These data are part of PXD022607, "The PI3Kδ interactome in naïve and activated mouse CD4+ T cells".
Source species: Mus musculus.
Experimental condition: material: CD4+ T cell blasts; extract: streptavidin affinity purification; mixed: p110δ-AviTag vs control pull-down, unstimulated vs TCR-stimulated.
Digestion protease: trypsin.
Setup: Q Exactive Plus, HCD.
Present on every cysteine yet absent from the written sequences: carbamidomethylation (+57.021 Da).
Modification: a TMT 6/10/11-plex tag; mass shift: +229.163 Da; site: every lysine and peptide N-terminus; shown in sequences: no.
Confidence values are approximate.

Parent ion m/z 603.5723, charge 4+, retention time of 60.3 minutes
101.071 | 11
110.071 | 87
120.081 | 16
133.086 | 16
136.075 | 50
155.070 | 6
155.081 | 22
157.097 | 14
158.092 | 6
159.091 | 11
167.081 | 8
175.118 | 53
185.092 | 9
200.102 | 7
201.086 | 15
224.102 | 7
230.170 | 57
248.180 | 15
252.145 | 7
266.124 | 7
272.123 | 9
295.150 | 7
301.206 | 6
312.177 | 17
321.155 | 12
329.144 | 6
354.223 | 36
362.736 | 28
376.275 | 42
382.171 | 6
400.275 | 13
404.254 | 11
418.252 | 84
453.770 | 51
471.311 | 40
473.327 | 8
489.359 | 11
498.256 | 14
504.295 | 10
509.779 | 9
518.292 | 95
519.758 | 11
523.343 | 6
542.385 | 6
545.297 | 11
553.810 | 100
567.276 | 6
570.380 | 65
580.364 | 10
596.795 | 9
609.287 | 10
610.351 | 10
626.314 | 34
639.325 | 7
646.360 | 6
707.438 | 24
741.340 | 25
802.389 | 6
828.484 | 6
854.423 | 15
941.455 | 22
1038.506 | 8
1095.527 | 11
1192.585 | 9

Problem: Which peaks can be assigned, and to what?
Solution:
101.071: imm. Q
110.071: imm. H
155.081: PG internal
157.097: PS-CO internal
158.092: y1-NH3
159.091: imm. W
167.081: PS-H2O internal
175.118: y1
185.092: PS internal
200.102: QA internal
201.086: AE internal
230.170: tag ion
266.124: HQ internal
272.123: AEA internal
295.150: y2-NH3
301.206: b1
312.177: y2
329.144: QAE internal
354.223: b5++
400.275: b2
418.252: b6++
453.770: b7++
471.311: b3
498.256: y3
509.779: b8-NH3++
518.292: b8++
519.758: y8++
542.385: a4
545.297: b9-NH3++
553.810: b9++
567.276: PGPSLD internal
570.380: b4
596.795: y10++
609.287: y4-NH3
610.351: b10++
626.314: y4
707.438: b5
741.340: y5
854.423: y6
941.455: y7
1038.506: y8
1095.527: y9
1192.585: y10

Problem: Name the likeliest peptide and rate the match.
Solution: AVAVHQAEALPGPSLDQWHR (confidence 99%)

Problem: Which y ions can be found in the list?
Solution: y1, y2, y3, y4, y5, y6, y7, y8, y9 and y10.

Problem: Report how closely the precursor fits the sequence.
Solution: The theoretical m/z is 603.5750, which gives an error of -4.5 ppm.